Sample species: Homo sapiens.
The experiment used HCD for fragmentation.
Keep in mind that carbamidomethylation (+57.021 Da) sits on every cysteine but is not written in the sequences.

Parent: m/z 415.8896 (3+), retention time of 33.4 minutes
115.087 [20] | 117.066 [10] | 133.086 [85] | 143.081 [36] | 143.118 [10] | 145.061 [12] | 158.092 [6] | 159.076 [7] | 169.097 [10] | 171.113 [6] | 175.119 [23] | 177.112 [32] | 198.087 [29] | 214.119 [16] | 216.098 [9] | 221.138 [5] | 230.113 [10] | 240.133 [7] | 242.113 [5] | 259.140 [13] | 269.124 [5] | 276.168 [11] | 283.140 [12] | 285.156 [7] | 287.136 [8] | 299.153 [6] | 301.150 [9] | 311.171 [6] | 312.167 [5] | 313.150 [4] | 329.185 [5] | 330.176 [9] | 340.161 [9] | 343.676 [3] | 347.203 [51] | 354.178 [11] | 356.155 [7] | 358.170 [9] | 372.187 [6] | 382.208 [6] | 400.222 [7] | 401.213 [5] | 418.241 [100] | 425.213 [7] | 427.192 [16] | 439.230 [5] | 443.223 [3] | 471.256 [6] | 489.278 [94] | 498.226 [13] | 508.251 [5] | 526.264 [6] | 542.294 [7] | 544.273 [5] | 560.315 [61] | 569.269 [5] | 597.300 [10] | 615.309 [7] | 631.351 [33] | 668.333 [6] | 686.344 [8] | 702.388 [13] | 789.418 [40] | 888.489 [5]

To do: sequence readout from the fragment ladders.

The 3+ precursor at m/z 415.8896 corresponds to a neutral mass of 1244.647 Da.

y series, read from the C-terminus, beginning at water plus a proton (19.018):
y1 175.119: +156.101 = R
y2 276.168: +101.049 = T
y3 347.203: +71.035 = A
y4 418.241: +71.038 = A
y5 489.278: +71.037 = A
y6 560.315: +71.037 = A
y7 631.351: +71.036 = A
y8 702.388: +71.037 = A
y9 789.418: +87.030 = S
y10 888.489: +99.071 = V
The last y ion falls 357.17 short of MH+, which corresponds to a gap that this step does not resolve

The b ions, taken from the N-terminus, build up from a proton (1.007):
b2 145.061: +144.054 = possibly G + S (order not shown)
b3 216.098: +71.037 = A
b4 287.136: +71.038 = A
b5 358.170: +71.034 = A
b7 544.273: +186.103 = possibly S + V (order not shown)
b8 615.309: +71.036 = A
b9 686.344: +71.035 = A

From these steps alone: [144.054 Da]AAAVSAAAAAATR.

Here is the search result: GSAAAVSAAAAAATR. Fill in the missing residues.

GS accounts for the 144.054 gap (calc. 144.053).
Calculated mass 1244.647 Da; observed 1244.647 Da.

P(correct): 0.99
Explained peaks:
| m/z | ion |
|---|---|
| 175.12 | y(1) |
| 276.17 | y(2) |
| 347.20 | y(3) |
| 418.24 | y(4) |
| 489.28 | y(5) |
| 560.32 | y(6) |
| 631.35 | y(7) |
| 702.39 | y(8) |
| 789.42 | y(9) |
| 888.49 | y(10) |
| 145.06 | b(2) |
| 216.10 | b(3) |
| 287.14 | b(4) |
| 358.17 | b(5) |
| 544.27 | b(7) |
| 615.31 | b(8) |
| 686.34 | b(9) |
| 158.09 | y(1)-NH3 |
| 259.14 | y(2)-NH3 |
| 330.18 | y(3)-NH3 |
| 401.21 | y(4)-NH3 |
| 471.26 | y(11)-H2O 2+ |
| 542.29 | y(13)-H2O 2+ |
| 198.09 | b(3)-H2O |
| 269.12 | b(4)-H2O |
| 340.16 | b(5)-H2O |
| 439.23 | b(6)-H2O |
| 526.26 | b(7)-H2O |
| 597.30 | b(8)-H2O |
| 668.33 | b(9)-H2O |
| 117.07 | a(2) |
| 115.09 | internal AA-CO |
| 143.08 | internal AA |
| 143.12 | internal AV-CO |
| 159.08 | internal SA |
| 171.11 | internal AV |
| 214.12 | internal AAA |
| 230.11 | internal SAA |
| 285.16 | internal AAAA |
| 301.15 | internal SAAA |